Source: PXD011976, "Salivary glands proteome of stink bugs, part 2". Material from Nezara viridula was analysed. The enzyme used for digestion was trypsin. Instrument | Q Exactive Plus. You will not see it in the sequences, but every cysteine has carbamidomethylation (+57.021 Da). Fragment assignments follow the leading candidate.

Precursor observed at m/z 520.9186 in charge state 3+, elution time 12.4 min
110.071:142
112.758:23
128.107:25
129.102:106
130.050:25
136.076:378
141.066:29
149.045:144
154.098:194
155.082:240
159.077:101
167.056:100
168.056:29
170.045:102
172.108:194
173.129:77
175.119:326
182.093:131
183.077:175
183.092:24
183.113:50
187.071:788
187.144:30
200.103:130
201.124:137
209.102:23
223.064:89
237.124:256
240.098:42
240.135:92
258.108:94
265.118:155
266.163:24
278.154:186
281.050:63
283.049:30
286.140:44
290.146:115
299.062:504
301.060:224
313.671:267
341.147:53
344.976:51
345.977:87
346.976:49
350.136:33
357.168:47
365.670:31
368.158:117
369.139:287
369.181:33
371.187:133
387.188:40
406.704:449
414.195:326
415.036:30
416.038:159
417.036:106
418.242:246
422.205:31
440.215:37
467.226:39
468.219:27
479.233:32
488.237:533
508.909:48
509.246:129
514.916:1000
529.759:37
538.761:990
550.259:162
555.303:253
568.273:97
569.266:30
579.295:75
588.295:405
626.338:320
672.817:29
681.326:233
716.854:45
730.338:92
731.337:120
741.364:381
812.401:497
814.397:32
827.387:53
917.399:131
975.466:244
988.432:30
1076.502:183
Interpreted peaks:
110.071 → imm(H)
136.076 → imm(Y)
159.077 → int(GE-CO)
172.108 → a2
173.129 → int(VT-CO)
175.119 → y1
182.093 → b2-H2O
183.077 → b2-NH3
183.113 → int(VT-H2O)
187.071 → int(GE)
200.103 → b2
201.124 → int(VT)
209.102 → int(AH)
237.124 → int(TY-CO)
240.098 → b3-NH3
258.108 → int(AGE)
265.118 → int(TY)
266.163 → int(HK)
278.154 → y4++
286.140 → int(GEV)
290.146 → y2
313.671 → y5++
350.136 → int(YAD)
368.158 → b4-H2O
369.139 → b4-NH3
371.187 → y6++
387.188 → int(GEVT)
406.704 → y7++
418.242 → y3
467.226 → b5-H2O
479.233 → y8-H2O++
488.237 → y8++
514.916 → precursor-H2O+++
529.759 → y9-H2O++
538.761 → y9++
555.303 → y4
568.273 → b6-H2O
579.295 → y10-H2O++
588.295 → y10++
626.338 → y5
672.817 → y12-NH3++
681.326 → y12++
731.337 → b7-H2O
741.364 → y6
812.401 → y7
917.399 → b9-H2O
975.466 → y8
988.432 → b10-H2O
Candidate peptides:
* QAGEVTYADAHKDR	0.99
PTMs: none
Molecular formula: C65H101N21O24
Monoisotopic mass: 1559.7328 Da
Matched intensity: 73%
Backbone bonds with an ion: 11 of 13
Protein: RRM domain-containing protein (NEZAVI_LOCUS10072, A0A9P0HFM0)
Location: 146-159
Organism: Nezara viridula
Observed mass: 1559.734 Da